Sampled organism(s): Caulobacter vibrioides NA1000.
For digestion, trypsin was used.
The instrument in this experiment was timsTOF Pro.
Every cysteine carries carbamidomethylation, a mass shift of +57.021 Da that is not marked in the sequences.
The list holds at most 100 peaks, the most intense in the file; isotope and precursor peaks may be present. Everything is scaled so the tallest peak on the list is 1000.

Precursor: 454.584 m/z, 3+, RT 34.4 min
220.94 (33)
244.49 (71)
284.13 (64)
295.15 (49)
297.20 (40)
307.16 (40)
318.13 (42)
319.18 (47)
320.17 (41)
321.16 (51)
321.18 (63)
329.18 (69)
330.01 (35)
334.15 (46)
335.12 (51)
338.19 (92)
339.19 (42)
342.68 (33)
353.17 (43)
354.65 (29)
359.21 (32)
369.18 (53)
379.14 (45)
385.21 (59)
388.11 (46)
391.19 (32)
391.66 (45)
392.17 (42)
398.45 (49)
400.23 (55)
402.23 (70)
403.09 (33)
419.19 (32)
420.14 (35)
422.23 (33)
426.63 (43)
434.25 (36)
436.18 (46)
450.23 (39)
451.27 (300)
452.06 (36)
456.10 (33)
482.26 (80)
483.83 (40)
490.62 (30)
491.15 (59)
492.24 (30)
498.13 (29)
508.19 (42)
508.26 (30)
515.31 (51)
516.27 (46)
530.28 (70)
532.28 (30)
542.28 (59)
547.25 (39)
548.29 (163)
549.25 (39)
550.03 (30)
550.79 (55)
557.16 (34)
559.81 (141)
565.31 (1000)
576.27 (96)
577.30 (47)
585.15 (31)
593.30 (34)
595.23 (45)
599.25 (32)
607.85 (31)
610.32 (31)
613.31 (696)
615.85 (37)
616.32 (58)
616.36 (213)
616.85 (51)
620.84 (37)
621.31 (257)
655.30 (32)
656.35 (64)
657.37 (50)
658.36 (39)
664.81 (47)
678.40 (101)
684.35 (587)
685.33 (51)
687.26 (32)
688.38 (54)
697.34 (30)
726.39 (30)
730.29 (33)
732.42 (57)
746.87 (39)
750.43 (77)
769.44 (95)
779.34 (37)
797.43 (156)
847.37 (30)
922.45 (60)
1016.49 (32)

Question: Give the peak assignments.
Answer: [(338.19, "y2 +YR"), (451.27, "y3 +L"), (565.31, "y4 +N"), (678.40, "y5 +L"), (321.18, "y8^3+ +PDA"), (615.85, "y10^2+ +IR"), (613.31, "b5"), (307.16, "b5^2+"), (684.35, "b6 +A"), (342.68, "b6^2+"), (797.43, "b7 +L"), (320.17, "y2-H2O"), (321.16, "y2-NH3"), (434.25, "y3-NH3"), (548.29, "y4-NH3"), (732.42, "y6-NH3"), (550.79, "y9-NH3^2+"), (656.35, "a6"), (769.44, "a7"), (284.13, "internal-PDA"), (339.19, "y2 M+1")]

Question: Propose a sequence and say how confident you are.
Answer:
1) MIRPDALNLYR [high]